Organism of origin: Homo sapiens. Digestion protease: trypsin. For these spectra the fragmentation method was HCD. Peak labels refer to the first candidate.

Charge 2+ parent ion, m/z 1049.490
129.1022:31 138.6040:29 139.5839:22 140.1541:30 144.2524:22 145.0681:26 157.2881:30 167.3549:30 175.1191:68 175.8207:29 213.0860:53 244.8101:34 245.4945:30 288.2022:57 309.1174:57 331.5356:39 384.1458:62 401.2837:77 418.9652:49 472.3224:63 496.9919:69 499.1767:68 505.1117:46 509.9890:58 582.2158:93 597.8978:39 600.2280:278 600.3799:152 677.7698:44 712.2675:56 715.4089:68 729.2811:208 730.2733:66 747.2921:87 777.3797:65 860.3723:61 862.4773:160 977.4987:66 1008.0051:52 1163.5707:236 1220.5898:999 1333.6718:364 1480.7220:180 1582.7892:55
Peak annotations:
m/z 175.1191: y1 +R
m/z 288.2022: y2 +L
m/z 401.2837: y3 +L
m/z 472.3224: y4 +A
m/z 600.3799: y5 +Q
m/z 715.4089: y6 +D
m/z 862.4773: y7 +F
m/z 977.4987: y8 +D
m/z 1163.5707: y10 +GE
m/z 1220.5898: y11 +G
m/z 1333.6718: y12 +L
m/z 1480.7220: y13 +F
m/z 213.0860: b2-H2O
m/z 384.1458: b4-H2O
m/z 499.1767: b5-H2O
m/z 600.2280: b6-H2O
m/z 747.2921: b7-H2O
m/z 860.3723: b8-H2O
Shortlist:
  (ac)-STNGDTFLGGEDFDQALLR (very strong, 99%)
Elemental formula: C90H136N24O34
Share of listed intensity explained: 70%
Neutral mass: 2096.965 Da